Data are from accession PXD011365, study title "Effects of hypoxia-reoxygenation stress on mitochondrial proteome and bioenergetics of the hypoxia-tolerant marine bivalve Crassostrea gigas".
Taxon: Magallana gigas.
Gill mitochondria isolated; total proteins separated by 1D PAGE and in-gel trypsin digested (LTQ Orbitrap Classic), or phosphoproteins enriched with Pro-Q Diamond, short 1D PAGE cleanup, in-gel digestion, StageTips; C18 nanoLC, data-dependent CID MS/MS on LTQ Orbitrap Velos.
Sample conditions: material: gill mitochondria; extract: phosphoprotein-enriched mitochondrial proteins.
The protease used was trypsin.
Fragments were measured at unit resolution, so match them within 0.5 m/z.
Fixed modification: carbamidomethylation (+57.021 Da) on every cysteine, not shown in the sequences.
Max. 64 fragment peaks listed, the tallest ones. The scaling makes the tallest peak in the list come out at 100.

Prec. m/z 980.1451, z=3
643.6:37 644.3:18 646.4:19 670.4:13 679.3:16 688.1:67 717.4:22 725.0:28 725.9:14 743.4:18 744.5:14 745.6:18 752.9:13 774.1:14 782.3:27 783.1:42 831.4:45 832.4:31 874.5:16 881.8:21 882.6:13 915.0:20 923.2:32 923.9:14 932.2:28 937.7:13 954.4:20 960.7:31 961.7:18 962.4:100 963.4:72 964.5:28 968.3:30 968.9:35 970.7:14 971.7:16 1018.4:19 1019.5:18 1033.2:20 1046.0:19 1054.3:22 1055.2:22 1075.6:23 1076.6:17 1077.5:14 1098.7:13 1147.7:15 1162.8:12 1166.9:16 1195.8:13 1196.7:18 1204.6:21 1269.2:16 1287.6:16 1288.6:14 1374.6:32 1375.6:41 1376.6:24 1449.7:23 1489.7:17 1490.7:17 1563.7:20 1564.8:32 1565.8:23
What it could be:
  YINRPVMSGPGLYDPTTIMN(+0.98)ADELNR, very weak
  YINRPVMSGPGLYDPTTIMNADELNR isolated at M+1, very weak
  YIN(+0.98)RPVMSGPGLYDPTTIMNADELNR, very weak
Neutral mass: 2937.413 Da
Peaks accounted for (best match): b15 2+ at 831.4, y12 at 1375.6, b12 2+ at 643.6, b17-H2O 2+ at 923.2, y17 2+ at 960.7, b17 2+ at 932.2, b13 2+ at 725.0, b14 2+ at 782.3, y12 13C at 1376.6, b19 2+ at 1054.3, y6 at 717.4, b22 2+ at 1204.6, b16 2+ at 881.8, b14 at 1563.7, y19 2+ at 1033.2, b9 at 1018.4, y5 at 646.4, y22 2+ at 1196.7, b6 at 743.4, y13 at 1490.7, b7 at 874.5, b23 2+ at 1269.2, y20 2+ at 1098.7